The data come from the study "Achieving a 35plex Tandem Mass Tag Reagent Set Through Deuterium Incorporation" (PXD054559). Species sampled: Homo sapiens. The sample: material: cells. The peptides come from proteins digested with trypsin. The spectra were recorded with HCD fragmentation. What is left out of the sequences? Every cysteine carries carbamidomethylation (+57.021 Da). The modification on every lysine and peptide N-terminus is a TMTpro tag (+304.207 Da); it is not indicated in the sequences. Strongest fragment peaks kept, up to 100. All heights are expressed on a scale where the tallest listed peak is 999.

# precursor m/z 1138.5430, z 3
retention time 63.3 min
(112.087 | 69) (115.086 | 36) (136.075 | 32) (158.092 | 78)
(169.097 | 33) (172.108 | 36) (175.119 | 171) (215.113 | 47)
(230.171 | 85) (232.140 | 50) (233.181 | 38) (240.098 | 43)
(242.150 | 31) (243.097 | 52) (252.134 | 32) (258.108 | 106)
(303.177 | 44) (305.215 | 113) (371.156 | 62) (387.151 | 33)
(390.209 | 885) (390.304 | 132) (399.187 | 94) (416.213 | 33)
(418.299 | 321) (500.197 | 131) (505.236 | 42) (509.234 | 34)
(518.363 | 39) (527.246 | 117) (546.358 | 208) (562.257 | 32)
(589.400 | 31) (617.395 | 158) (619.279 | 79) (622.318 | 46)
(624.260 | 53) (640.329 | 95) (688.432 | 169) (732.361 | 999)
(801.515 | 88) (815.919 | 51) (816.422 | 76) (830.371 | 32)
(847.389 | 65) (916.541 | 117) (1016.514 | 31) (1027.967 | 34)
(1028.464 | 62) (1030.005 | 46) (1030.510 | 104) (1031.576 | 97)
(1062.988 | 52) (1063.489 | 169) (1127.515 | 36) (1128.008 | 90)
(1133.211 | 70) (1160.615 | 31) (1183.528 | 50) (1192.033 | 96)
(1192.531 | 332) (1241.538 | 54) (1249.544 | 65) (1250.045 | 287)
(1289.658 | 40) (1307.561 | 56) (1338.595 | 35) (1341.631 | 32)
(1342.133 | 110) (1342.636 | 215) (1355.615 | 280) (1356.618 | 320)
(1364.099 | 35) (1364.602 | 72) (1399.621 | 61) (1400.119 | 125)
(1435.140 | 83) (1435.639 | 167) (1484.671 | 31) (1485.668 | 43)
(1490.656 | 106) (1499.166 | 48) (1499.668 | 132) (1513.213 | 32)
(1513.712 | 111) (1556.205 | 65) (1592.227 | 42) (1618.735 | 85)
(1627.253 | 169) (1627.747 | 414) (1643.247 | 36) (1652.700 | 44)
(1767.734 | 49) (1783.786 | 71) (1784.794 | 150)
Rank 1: LQAALDDEEAGGRPAMEPGN[-17.0265]GSLDLGGDSAGR
Confidence: favoured
Ions assigned: 175.119 is y1, 232.140 is y2, 303.177 is y3, 390.209 is y4, 505.236 is y5, 562.257 is y6, 619.279 is y7, 732.361 is y8, 847.389 is y9, 1355.615 is y15, 1484.671 is y16, 1783.786 is y19, 1062.988 is y23²⁺, 1127.515 is y24²⁺, 1192.033 is y25²⁺, 1249.544 is y26²⁺, 418.299 is b1, 546.358 is b2, 617.395 is b3, 688.432 is b4, 801.515 is b5, 916.541 is b6, 1031.576 is b7, 1160.615 is b8, 1289.658 is b9, 815.919 is b13²⁺, 1030.005 is b17²⁺, 1341.631 is b24²⁺, 158.092 is y1-NH3, 215.113 is y2-NH3, 830.371 is y9-NH3, 1183.528 is y13-H2O, 1241.538 is y14-NH3, 1338.595 is y15-NH3, 390.304 is a1, 518.363 is a2, 589.400 is a3, 169.097 is internal PA, 240.098 is internal EAG-H2O, 258.108 is internal EAG, 387.151 is internal EEAG, 509.234 is internal PGN[-17.0265]GSL, 112.087 is imm(R-NH3), 305.215 is cleaved tag, 816.422 is b13²⁺ M+1, 1030.510 is b17²⁺ M+1, 1128.008 is y24²⁺ M+1, 1356.618 is y15 M+1, 1485.668 is y16 M+1, 1784.794 is y19 M+1